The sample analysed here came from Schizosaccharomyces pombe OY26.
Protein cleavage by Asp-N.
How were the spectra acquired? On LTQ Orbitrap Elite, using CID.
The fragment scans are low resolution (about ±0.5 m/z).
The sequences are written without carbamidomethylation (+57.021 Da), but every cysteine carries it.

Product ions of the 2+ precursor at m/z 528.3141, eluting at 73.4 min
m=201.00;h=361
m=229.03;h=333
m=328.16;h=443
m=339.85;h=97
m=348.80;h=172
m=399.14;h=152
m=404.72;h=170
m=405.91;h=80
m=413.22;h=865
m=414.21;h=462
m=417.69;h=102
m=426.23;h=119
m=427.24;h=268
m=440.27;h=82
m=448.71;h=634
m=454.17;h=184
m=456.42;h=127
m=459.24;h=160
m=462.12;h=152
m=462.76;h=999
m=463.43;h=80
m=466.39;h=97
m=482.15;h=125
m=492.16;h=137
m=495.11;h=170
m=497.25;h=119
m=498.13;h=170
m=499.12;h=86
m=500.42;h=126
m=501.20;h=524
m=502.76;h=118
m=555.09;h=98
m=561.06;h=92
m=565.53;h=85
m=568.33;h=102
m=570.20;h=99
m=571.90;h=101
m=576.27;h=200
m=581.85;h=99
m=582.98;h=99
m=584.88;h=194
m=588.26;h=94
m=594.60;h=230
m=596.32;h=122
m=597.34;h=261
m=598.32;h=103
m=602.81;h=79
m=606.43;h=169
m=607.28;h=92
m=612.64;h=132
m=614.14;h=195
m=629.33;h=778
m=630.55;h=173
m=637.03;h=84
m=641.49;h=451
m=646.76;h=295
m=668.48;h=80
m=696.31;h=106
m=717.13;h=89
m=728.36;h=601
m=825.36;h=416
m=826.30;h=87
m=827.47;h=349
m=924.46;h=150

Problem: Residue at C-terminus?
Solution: L/I, that is, leucine or isoleucine.

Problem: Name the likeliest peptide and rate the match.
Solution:
1. DIVVQNRVL: 99%

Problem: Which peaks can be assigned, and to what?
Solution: 501.20 (y4), 629.33 (y5), 728.36 (y6), 827.47 (y7), 229.03 (b2), 328.16 (b3), 427.24 (b4), 825.36 (b7), 413.22 (b7++), 924.46 (b8), 462.76 (b8++), 201.00 (a2), 826.30 (b7 13C)

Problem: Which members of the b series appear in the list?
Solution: b2, b3, b4, b7 and b8.

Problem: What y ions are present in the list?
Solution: y4, y5, y6 and y7.